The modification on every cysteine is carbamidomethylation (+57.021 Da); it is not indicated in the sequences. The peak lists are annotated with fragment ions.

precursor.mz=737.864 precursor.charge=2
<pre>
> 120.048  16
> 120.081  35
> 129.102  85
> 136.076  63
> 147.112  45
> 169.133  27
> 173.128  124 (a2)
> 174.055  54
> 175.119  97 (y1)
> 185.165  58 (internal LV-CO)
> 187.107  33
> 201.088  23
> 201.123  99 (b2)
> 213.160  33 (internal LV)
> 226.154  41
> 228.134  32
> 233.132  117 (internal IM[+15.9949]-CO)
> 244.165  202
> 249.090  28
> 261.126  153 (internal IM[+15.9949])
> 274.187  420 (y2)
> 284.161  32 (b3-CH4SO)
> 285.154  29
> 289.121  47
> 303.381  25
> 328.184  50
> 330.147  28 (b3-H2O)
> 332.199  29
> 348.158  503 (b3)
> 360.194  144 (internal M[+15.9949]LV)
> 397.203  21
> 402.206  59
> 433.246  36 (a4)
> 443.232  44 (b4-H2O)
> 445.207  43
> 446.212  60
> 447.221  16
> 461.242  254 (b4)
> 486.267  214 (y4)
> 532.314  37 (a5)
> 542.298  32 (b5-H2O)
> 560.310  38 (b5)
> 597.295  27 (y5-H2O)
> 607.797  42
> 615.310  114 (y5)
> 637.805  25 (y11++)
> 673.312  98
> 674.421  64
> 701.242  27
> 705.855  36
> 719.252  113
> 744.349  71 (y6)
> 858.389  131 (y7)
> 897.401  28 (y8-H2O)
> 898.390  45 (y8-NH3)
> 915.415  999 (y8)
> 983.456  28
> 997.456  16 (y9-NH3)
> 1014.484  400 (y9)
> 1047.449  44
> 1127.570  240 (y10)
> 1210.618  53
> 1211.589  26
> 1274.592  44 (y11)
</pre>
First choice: SIM[+15.9949]LVGNEEPDVR (prob. 0.99)
Modifications: oxidation on M3
Elemental formula: C61H103N17O23S
Calculated monoisotopic mass: 1473.7133 Da
Explained intensity: 74%
Observed mass: 1473.713 Da
Order taken from the database: S1-I2, P10-D11

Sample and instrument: The proteins had been digested by trypsin. Precursor fragmentation: HCD.